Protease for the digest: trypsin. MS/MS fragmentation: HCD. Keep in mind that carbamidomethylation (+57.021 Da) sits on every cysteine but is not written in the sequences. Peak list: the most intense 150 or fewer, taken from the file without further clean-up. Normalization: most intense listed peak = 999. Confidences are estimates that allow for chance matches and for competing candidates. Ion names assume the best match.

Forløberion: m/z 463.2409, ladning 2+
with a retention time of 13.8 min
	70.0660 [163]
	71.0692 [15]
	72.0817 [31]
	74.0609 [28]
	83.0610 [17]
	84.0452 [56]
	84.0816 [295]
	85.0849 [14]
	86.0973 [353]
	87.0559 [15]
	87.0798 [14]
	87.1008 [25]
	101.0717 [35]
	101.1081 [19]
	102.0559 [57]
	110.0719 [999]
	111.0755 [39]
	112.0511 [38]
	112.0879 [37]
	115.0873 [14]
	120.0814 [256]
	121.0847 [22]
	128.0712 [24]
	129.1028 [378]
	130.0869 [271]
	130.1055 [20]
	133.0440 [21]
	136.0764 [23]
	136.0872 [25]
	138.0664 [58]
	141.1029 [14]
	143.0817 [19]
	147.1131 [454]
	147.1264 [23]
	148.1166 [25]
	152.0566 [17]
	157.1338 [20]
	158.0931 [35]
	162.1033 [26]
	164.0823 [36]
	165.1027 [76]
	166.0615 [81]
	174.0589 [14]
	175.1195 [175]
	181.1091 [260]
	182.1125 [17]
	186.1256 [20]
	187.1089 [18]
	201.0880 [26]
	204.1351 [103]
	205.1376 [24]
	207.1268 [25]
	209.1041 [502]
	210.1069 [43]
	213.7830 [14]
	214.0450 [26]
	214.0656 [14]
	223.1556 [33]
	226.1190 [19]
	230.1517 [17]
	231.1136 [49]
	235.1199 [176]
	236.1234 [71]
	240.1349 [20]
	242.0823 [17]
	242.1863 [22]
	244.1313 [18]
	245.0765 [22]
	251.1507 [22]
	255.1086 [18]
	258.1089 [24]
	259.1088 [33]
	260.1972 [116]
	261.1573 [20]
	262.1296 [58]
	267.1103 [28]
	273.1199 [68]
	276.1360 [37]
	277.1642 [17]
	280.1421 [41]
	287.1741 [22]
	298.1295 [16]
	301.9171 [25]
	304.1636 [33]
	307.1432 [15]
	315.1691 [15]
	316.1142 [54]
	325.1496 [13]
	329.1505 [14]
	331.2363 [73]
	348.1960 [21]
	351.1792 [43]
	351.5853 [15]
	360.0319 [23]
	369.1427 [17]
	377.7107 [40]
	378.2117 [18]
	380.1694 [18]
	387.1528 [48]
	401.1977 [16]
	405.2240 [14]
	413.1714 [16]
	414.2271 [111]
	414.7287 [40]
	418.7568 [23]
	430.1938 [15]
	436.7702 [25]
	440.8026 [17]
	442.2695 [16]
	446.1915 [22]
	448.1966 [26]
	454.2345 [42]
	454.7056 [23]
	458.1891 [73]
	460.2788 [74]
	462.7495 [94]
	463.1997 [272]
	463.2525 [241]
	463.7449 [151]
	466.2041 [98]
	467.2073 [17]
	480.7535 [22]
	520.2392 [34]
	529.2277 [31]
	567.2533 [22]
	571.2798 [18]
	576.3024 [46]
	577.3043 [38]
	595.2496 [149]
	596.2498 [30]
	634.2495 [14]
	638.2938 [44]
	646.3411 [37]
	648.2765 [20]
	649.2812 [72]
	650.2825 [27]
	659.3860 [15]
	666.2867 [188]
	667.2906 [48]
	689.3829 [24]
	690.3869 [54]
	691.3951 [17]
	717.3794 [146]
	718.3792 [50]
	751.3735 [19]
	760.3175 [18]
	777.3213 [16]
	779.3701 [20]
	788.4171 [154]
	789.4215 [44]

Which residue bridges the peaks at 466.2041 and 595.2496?
They sit 129.0455 apart, and that matches glutamate (E) (residue mass 129.0426).

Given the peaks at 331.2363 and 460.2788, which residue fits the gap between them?
The step is 129.0425; glutamate (E) has residue mass 129.0426 and matches it.

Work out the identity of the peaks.
147.1131 y1+ +K | 260.1972 y2+ +L | 331.2363 y3+ +A | 460.2788 y4+ +E | 646.3411 y6+ +AD | 717.3794 y7+ +A | 788.4171 y8+ +A | 209.1041 b2+ +HA | 280.1421 b3+ +A | 351.1792 b4+ +A | 466.2041 b5+ +D | 595.2496 b6+ +E | 298.1295 b6++ | 666.2867 b7+ +A | 779.3701 b8+ +L | 129.1028 y1-H2O+ | 130.0869 y1-NH3+ | 242.1863 y2-H2O+ | 442.2695 y4-H2O+ | 262.1296 b3-H2O+ | 448.1966 b5-H2O+ | 648.2765 b7-H2O+ | 181.1091 a2+ | 567.2533 a6+ | 638.2938 a7+ | 751.3735 a8+ | 454.2345 precursor-H2O++ | 115.0873 int AA-CO | 143.0817 int AA | 201.0880 int EA | 245.0765 int DE | 258.1089 int AAD | 316.1142 int ADE | 387.1528 int AADE | 84.0452 immonium E-H2O | 84.0816 immonium K-NH3 | 86.0973 immonium L/I | 101.1081 immonium K | 102.0559 immonium E | 110.0719 immonium H | 85.0849 immonium K-NH3 M+1 | 87.1008 immonium L/I M+1 | 111.0755 immonium H M+1 | 130.1055 y1-H2O+ M+1 | 148.1166 y1+ M+1 | 182.1125 a2+ M+1 | 210.1069 b2+ M+1 | 467.2073 b5+ M+1 | 596.2498 b6+ M+1 | 667.2906 b7+ M+1 | 718.3792 y7+ M+1 | 789.4215 y8+ M+1

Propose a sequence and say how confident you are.
HAAADEALK
Confidence in the match: 99%

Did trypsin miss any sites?
No missed sites.

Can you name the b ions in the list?
b2, b3, b4, b5, b6, b7 and b8.